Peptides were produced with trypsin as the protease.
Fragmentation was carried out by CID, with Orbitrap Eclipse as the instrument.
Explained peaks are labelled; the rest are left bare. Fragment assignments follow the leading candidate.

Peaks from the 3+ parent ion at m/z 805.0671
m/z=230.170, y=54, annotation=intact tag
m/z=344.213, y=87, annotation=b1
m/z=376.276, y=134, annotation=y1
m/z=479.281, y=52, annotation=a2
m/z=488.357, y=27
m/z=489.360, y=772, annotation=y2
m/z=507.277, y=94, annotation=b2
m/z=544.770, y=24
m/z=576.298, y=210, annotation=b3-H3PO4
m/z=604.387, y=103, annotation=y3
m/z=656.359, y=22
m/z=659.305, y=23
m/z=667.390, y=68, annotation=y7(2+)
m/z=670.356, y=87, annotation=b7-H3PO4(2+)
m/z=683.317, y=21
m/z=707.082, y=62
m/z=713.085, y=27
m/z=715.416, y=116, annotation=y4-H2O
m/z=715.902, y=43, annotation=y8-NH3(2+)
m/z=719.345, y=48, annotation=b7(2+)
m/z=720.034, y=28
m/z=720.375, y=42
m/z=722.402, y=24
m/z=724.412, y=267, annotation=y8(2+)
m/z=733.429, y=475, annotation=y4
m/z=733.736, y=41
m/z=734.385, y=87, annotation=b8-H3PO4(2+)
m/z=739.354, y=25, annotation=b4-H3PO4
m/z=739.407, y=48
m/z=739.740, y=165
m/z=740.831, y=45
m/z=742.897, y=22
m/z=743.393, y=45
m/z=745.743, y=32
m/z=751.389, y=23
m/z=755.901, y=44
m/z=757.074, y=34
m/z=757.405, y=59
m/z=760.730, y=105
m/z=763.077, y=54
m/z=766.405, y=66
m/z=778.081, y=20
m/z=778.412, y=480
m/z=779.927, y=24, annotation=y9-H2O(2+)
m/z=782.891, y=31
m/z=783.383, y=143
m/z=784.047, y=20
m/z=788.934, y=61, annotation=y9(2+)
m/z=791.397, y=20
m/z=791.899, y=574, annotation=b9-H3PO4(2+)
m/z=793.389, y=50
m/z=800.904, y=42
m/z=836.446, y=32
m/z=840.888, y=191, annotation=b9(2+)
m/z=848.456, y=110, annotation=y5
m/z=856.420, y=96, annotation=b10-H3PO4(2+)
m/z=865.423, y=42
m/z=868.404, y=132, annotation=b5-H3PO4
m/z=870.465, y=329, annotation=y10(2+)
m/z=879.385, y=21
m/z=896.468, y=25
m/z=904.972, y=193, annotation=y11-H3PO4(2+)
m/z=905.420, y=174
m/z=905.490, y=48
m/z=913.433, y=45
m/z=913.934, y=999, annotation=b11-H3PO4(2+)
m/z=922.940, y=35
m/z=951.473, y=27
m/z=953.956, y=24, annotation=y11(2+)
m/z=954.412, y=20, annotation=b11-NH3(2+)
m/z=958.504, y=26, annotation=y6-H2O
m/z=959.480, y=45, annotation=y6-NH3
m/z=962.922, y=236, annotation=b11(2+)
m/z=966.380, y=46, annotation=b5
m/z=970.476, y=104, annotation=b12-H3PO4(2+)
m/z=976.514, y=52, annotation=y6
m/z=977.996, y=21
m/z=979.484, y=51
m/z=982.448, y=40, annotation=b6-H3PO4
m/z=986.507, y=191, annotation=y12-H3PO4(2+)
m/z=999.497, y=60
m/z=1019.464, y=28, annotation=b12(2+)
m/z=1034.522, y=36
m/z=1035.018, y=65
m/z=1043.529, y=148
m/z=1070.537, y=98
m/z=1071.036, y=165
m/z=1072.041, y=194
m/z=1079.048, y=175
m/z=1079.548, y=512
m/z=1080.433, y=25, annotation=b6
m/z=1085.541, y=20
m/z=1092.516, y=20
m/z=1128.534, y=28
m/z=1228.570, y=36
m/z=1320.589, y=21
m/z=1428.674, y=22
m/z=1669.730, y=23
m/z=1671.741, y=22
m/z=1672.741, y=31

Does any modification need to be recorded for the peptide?
Yes, it has a TMT 6/10/11-plex tag on the N-terminus, phosphorylation on S3, a TMT 6/10/11-plex tag on K7 and a TMT 6/10/11-plex tag on K13.

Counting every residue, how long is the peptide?
The peptide has 13 residues.

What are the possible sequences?
(+229.16)-NYS(+79.97)YENK(+229.16)QDEDIK(+229.16) [99%]